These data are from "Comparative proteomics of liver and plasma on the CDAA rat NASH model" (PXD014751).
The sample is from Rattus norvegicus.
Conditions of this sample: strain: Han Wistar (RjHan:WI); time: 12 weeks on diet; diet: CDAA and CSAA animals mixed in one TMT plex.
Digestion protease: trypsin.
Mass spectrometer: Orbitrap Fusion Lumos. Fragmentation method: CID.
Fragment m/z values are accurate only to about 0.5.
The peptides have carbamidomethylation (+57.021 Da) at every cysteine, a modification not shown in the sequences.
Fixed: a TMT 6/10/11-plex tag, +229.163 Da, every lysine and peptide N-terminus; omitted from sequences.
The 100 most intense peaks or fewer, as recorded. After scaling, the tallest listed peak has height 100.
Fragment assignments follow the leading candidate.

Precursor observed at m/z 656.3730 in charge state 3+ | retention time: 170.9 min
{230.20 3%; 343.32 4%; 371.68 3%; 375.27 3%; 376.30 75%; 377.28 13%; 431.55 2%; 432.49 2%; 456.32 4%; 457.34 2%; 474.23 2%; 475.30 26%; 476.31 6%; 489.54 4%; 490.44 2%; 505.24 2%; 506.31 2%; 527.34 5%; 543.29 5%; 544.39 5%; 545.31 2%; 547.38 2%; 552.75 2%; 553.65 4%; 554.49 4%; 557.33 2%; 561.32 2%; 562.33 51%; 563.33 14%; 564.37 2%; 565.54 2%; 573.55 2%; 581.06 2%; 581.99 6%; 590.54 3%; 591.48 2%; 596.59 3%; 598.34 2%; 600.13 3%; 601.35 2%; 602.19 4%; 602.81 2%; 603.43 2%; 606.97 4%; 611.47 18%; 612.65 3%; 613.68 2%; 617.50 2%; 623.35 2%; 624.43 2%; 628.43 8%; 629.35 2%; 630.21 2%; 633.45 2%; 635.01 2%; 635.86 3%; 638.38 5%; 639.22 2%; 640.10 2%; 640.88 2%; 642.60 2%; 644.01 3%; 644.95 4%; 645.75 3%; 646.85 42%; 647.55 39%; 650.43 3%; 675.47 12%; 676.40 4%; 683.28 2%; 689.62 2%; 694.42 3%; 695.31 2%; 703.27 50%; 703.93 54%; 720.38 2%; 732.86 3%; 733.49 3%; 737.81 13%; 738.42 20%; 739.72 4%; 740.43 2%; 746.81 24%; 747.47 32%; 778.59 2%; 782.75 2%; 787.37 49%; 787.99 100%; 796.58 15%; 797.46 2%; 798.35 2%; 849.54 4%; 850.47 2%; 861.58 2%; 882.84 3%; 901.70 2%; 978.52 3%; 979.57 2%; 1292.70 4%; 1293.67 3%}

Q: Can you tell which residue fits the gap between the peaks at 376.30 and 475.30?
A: The step is 99.00; valine (V) has residue mass 99.07 and matches it.

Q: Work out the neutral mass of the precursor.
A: In daltons, 1966.097, from (m/z − 1.00728) × 3.

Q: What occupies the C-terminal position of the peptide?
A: Lysine (K)

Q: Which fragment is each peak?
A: 376.30 -> y1 +K; 475.30 -> y2 +V; 562.33 -> y3 +S; 675.47 -> y4 +I; 861.58 -> y6 +DA; 343.32 -> b1 +I; 506.31 -> b2 +Y; 720.38 -> b4 +TL; 849.54 -> b5 +E; 978.52 -> b6 +E; 611.47 -> b8++ +QD; 1292.70 -> b9 +A; 646.85 -> b9++; 703.27 -> b10++ +I; 746.81 -> b11++ +S; 796.58 -> b12++ +V; 694.42 -> b10-H2O++; 737.81 -> b11-H2O++; 787.37 -> b12-H2O++; 377.28 -> y1 isotope; 476.31 -> y2 isotope; 563.33 -> y3 isotope; 676.40 -> y4 isotope; 850.47 -> b5 isotope; 979.57 -> b6 isotope; 1293.67 -> b9 isotope

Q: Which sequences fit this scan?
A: {"IYTLEEQDAISVK": "firm, 99%"}

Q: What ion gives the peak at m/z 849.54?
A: Ion b5 is the peak at m/z 849.54: the first 5 residues (IYTLE), charge 1+.

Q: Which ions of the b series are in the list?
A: b1, b2, b4, b5, b6, b8, b9, b10, b11 and b12.

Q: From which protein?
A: Acetyl-coenzyme A thioesterase (Acot12, Q99NB7), residues 380 to 392.

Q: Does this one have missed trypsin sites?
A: Count: 0.